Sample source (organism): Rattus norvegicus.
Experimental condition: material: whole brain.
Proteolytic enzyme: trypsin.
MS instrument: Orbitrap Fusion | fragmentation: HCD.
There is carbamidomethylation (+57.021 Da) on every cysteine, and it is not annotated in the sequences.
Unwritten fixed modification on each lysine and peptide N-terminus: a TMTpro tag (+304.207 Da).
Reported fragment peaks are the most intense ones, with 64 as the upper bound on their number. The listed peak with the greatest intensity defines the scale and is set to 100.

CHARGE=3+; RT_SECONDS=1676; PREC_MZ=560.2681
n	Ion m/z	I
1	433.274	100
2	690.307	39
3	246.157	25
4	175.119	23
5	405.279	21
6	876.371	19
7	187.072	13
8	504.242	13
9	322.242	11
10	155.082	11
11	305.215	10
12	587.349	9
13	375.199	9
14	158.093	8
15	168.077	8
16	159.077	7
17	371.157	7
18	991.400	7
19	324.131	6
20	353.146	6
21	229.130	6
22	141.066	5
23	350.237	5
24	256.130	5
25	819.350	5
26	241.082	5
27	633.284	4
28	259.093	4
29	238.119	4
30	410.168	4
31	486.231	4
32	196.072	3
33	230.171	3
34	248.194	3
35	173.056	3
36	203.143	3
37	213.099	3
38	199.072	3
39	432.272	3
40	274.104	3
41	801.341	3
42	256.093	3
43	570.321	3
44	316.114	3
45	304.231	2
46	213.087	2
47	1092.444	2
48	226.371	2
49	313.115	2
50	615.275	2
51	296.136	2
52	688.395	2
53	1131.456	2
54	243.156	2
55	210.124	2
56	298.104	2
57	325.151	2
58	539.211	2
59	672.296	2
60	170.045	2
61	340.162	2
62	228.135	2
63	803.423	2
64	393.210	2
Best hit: QPGTDGEGEEEAR 0.99
Modified residues: only the fixed ones; Calculated mass: 1677.7767 Da; Precursor mass error: +3.5 ppm; Observed mass: 1677.782 Da
Peak identities: y1 175.119; y2 246.157; y3 375.199; y4 504.242; y5 633.284; y6 690.307; y7 819.350; y8 876.371; y9 991.400; y10 1092.444; b1 433.274; b3 587.349; b4 688.395; b5 803.423; y1-NH3 158.093; y2-NH3 229.130; y4-H2O 486.231; y5-H2O 615.275; y6-H2O 672.296; y7-H2O 801.341; y11-H2O 1131.456; b3-NH3 570.321; a1 405.279; internal GT-H2O 141.066; internal PG 155.082; internal GT 159.077; internal DG 173.056; internal GE 187.072; internal PGT-H2O 238.119; internal EE-H2O 241.082; internal GTD-H2O 256.093; internal PGT 256.130; internal EE 259.093; internal GTD 274.104; internal EGE-H2O 298.104; internal EGE 316.114; internal PGTD 371.157; whole tag 305.215